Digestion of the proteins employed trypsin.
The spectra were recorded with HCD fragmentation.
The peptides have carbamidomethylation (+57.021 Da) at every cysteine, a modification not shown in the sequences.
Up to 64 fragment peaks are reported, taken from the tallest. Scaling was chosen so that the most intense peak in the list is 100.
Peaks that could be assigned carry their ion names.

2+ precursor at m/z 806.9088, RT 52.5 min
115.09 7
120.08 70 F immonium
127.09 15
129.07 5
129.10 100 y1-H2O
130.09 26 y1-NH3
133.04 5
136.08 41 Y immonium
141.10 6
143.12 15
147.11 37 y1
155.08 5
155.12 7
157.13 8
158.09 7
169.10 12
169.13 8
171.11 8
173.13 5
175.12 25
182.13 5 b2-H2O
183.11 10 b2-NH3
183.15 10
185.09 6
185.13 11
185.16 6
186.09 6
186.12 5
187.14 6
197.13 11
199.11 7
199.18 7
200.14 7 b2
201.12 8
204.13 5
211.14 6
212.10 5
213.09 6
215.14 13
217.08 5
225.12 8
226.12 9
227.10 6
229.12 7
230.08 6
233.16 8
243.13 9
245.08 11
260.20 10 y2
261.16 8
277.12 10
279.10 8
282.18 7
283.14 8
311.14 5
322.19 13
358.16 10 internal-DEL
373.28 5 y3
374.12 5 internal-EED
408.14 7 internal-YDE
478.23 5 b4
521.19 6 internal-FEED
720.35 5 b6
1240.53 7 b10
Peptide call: KAYDELFEEDLLK
Reliability: very strong, 99%
Modifications: none
Precursor mass error: -0.1 ppm
Backbone bonds with an ion: 6 of 12
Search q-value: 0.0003
Measured neutral mass: 1611.803 Da
Stretches of unproven order: K1-A2, Y3-D4, E5-L6, F7-D10